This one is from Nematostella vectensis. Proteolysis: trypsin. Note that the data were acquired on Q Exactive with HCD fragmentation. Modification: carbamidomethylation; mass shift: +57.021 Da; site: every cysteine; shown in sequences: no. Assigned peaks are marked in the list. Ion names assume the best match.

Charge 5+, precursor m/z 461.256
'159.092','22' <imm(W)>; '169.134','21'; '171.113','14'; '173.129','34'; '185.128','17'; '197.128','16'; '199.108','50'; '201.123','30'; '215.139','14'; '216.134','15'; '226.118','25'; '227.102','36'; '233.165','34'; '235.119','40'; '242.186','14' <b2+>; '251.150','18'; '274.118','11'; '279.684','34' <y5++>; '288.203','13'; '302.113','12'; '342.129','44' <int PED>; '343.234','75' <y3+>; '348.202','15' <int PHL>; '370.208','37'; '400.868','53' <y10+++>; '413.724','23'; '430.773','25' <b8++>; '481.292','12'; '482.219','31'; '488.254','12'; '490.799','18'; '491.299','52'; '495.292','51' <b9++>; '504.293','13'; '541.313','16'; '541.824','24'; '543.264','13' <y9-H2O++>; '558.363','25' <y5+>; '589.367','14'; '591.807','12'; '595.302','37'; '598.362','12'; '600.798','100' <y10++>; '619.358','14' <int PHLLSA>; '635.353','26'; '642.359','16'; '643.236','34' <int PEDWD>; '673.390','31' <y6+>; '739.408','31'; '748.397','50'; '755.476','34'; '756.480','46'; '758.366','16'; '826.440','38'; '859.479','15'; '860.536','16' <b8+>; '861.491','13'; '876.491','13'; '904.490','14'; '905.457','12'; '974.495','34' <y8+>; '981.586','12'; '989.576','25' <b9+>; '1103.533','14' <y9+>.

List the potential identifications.
1. LKPHLLSAEIPEDWDSKPVK - firm

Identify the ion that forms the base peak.
The ion y10++ accounts for m/z 600.798: the last 10 residues (PEDWDSKPVK), charge 2+.